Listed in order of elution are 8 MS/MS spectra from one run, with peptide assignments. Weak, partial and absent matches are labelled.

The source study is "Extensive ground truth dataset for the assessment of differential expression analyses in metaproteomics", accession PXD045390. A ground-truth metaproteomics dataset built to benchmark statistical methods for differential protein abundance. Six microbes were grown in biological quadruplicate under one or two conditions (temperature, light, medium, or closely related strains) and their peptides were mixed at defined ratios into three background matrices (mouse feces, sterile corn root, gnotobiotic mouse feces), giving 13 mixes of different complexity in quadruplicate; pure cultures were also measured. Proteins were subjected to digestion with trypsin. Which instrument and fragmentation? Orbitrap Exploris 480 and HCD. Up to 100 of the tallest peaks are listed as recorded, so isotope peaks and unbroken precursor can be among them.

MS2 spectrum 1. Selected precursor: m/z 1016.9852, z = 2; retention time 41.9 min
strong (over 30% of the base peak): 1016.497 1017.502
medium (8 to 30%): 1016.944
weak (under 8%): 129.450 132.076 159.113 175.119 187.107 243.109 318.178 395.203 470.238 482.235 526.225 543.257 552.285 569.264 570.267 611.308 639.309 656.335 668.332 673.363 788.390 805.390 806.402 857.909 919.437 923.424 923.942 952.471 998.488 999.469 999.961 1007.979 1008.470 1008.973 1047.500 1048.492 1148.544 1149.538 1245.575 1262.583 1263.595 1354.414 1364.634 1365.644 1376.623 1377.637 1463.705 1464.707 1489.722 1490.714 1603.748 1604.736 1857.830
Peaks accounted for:
175.119: y1+
395.203: y3+
482.235: y4+
569.264: y5+
668.332: y6+
805.390: y7+
919.437: y8+
1047.500: y9+
1148.544: y10+
1262.583: y11+
1376.623: y12+
1489.722: y13+
1603.748: y14+
923.424: y16++
187.107: b2+
543.257: b5+
656.335: b6+
1364.634: b12+
1463.705: b13+
1857.830: b17+
1245.575: y11-NH3+
857.909: y15-NH3++
526.225: b5-NH3+
639.309: b6-NH3+
159.113: a2+
1007.979: p-NH3++
243.109: int(NQ)
470.238: int(NQNL)
570.267: y5+ iso1
1149.538: y10+ iso1
1263.595: y11+ iso1
1365.644: b12+ iso1
1377.637: y12+ iso1
1464.707: b13+ iso1
1490.714: y13+ iso1
Sequences that fit:
#1 SVNQNLNNTQNHVSSGYR at M+1, probability 99%
Modifications: none
Chemical formula: C82H130N30O31
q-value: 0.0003

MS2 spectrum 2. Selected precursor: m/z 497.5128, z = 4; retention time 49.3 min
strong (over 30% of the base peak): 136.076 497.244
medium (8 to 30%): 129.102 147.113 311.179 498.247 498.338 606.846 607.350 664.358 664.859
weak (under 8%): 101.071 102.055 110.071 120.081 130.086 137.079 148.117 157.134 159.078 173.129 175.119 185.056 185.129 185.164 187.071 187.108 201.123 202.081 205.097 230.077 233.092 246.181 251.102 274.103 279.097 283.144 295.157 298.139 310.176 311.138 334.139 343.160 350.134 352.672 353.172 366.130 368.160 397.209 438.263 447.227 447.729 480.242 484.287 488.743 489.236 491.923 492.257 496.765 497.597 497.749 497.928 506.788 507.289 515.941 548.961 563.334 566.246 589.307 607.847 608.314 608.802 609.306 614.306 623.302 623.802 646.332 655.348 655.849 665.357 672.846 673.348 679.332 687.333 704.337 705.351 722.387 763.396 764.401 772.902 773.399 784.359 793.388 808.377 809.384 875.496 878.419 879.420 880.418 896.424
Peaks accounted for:
175.119: y1+
608.802: y10++
672.846: y11++
722.387: y12++
772.902: y13++
230.077: b2+
343.160: b3+
614.306: b11++
202.081: a2+
101.071: imm. Q
102.055: imm. E
609.306: y10++ iso1
673.348: y11++ iso1
773.399: y13++ iso1
Sequences that fit:
#1 DNLVTVKENVDQQEAKR at M+1, probability 90%
Modifications: none
Chemical formula: C82H140N26O31
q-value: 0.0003

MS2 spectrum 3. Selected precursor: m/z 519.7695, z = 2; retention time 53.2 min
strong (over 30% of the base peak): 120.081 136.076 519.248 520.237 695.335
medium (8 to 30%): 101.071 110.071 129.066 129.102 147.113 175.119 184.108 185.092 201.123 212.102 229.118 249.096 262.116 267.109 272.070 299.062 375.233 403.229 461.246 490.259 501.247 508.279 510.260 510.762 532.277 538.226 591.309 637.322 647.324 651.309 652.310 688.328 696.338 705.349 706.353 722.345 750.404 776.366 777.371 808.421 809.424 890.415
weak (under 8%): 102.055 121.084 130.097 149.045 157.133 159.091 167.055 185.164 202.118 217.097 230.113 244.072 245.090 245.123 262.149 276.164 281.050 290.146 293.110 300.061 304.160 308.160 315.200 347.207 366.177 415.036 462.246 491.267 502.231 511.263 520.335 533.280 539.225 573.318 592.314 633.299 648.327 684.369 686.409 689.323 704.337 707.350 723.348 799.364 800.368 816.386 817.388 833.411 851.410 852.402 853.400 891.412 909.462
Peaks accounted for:
175.119: y1+
304.160: y2+
403.229: y3+
532.277: y4+
695.335: y5+
808.421: y6+
909.462: y7+
230.113: b2+
212.102: b2-H2O+
101.071: a1+
202.118: a2+
315.200: a3+
510.260: p-H2O++
102.055: imm. E
136.076: imm. Y
510.762: p-H2O++ iso1
511.263: p-H2O++ iso2
533.280: y4+ iso1
696.338: y5+ iso1
809.424: y6+ iso1
Sequences that fit:
#1 QTLYEVER at M+1, probability 99%
Modifications: none
Chemical formula: C45H72N12O16
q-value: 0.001

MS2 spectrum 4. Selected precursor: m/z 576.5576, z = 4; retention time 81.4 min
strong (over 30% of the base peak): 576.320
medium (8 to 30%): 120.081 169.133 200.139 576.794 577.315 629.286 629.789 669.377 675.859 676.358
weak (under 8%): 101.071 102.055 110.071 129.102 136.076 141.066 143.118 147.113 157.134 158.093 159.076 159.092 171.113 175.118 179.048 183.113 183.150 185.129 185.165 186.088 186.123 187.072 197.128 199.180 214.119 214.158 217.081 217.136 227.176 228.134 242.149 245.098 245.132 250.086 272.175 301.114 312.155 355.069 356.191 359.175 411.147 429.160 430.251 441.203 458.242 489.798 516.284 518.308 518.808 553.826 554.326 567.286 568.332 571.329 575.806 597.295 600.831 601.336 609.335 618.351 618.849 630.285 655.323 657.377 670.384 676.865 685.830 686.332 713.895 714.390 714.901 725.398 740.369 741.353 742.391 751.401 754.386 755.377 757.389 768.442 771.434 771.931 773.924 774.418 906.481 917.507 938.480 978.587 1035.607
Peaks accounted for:
175.118: y1+
568.332: y4+
669.377: y5+
768.442: y6+
978.587: y8+
489.798: y8++
1035.607: y9+
518.308: y9++
553.826: y10++
618.351: y11++
675.859: y12++
725.398: y13++
773.924: y14++
516.284: y14+++
245.132: b2+
359.175: b3+
458.242: b4+
571.329: b5+
757.389: b7+
158.093: y1-NH3+
609.335: y11-H2O++
740.369: b7-NH3+
217.136: a2+
430.251: a4+
312.155: int(PVD)
102.055: imm. E
110.071: imm. H
518.808: y9++ iso1
554.326: y10++ iso1
618.849: y11++ iso1
670.384: y5+ iso1
676.358: y12++ iso1
676.865: y12++ iso2
Sequences that fit:
#1 IMNVIGEPVDEAGPLVTAH(cam)KR, probability 40%
#2 IMNVIGEPVDEAGPLVTAHK(cam)R, probability 35%
#3 none of these, probability 25%

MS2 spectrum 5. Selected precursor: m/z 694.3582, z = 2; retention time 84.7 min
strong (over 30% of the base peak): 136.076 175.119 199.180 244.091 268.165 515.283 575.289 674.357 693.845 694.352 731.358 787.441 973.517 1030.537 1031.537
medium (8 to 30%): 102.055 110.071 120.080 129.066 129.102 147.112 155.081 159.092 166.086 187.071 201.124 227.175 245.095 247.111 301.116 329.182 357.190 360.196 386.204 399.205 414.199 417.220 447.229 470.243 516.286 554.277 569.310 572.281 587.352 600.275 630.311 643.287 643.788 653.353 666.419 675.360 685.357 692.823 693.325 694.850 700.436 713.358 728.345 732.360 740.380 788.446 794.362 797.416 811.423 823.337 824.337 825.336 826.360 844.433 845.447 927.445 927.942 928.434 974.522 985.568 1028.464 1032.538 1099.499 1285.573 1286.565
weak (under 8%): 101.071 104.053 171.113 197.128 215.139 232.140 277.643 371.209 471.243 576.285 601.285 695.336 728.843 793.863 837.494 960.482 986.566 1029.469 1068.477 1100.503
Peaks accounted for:
175.119: y1+
232.140: y2+
360.196: y3+
447.229: y4+
575.289: y5+
674.357: y6+
787.441: y7+
973.517: y8+
1030.537: y9+
129.066: b2+
244.091: b3+
414.199: b5+
600.275: b6+
713.358: b7+
101.071: a2+
386.204: a5+
572.281: a6+
357.190: int(IGW)
159.092: imm. W
245.095: b3+ iso1
675.360: y6+ iso1
788.446: y7+ iso1
974.522: y8+ iso1
1031.537: y9+ iso1
1032.538: y9+ iso2
Sequences that fit:
#1 AGDIGWIVQSQGR at M+1, probability 99%
Modifications: none
Chemical formula: C60H95N19O19
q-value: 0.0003

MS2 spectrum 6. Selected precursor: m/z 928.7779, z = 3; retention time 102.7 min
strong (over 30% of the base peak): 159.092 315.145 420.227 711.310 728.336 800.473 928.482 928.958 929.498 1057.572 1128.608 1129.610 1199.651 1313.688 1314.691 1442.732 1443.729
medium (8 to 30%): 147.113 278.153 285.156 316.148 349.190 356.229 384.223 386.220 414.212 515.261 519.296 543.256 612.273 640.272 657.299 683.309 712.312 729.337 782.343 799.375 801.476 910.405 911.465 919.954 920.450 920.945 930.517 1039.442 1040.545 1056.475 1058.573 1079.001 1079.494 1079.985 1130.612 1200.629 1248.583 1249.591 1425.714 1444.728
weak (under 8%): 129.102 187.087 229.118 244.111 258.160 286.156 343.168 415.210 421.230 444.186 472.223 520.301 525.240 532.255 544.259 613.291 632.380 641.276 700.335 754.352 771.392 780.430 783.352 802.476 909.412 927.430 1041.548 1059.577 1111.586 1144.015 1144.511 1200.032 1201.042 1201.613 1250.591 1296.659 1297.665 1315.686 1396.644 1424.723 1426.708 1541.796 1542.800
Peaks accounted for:
532.255: y4+
1248.583: y10+
1079.001: y17++
285.156: b3+
384.223: b4+
356.229: a4+
286.156: b3+ iso1
1079.494: y17++ iso1
1249.591: y10+ iso1
1250.591: y10+ iso2
Sequences that fit:
#1 IGNVIEPDEYEKFPTYFAHPEMR at M+2, probability 50%
#2 VTRNPLTSGNSIDMLETGDEAYAAMK, probability 20%
#3 none of these, probability 30%

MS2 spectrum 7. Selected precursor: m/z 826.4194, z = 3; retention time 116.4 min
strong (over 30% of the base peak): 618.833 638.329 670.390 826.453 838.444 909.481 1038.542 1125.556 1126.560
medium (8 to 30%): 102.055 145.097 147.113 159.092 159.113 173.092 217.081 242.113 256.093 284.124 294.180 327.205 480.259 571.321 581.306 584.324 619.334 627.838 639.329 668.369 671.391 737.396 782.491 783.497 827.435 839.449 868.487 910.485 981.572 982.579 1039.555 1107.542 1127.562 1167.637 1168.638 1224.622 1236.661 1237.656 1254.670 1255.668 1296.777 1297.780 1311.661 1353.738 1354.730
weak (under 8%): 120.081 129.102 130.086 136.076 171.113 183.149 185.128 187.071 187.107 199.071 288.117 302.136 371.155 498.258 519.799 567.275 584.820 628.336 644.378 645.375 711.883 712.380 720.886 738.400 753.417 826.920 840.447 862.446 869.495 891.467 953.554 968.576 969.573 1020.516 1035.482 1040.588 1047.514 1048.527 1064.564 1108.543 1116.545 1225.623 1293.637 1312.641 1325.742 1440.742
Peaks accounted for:
953.554: y8+
1254.670: y10+
627.838: y10++
1038.542: y18++
171.113: b2+
1236.661: y10-H2O+
618.833: y10-H2O++
159.092: imm. W
619.334: y10-H2O++ iso1
628.336: y10++ iso1
1237.656: y10-H2O+ iso1
1255.668: y10+ iso1
Sequences that fit:
#1 IGDDAMAVLQAHDWPGNIRQLR at M+1, probability 55%
#2 none of these, probability 45%

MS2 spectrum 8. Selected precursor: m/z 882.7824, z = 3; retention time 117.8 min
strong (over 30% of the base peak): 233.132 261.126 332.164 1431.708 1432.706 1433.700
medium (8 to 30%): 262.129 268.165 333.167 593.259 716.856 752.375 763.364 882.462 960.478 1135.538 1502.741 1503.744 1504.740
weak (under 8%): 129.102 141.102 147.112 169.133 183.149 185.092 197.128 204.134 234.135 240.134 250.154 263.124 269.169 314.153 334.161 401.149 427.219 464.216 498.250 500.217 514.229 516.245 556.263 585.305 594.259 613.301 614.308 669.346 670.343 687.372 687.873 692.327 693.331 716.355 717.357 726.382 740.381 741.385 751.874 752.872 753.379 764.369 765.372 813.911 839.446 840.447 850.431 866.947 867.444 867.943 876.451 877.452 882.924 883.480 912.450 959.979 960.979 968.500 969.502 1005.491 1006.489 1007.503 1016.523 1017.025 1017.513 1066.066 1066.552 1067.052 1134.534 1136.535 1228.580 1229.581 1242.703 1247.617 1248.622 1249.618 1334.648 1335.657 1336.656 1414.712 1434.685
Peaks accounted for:
147.112: y1+
1242.703: y13+
687.372: y14++
866.947: y17++
959.979: y19++
1016.523: y20++
1066.066: y21++
514.229: b5+
613.301: b6+
726.382: b7+
912.450: b9+
129.102: y1-H2O+
183.149: a2+
585.305: a6+
876.451: p-NH3+++
614.308: b6+ iso1
687.873: y14++ iso1
867.444: y17++ iso1
867.943: y17++ iso2
960.478: y19++ iso1
960.979: y19++ iso2
1017.025: y20++ iso1
Sequences that fit:
#1 LPDGMVLGEPFDMPGFRPVAGAGSVK at M+2, probability 90%
Modifications: none
Chemical formula: C119H186N30O34S2
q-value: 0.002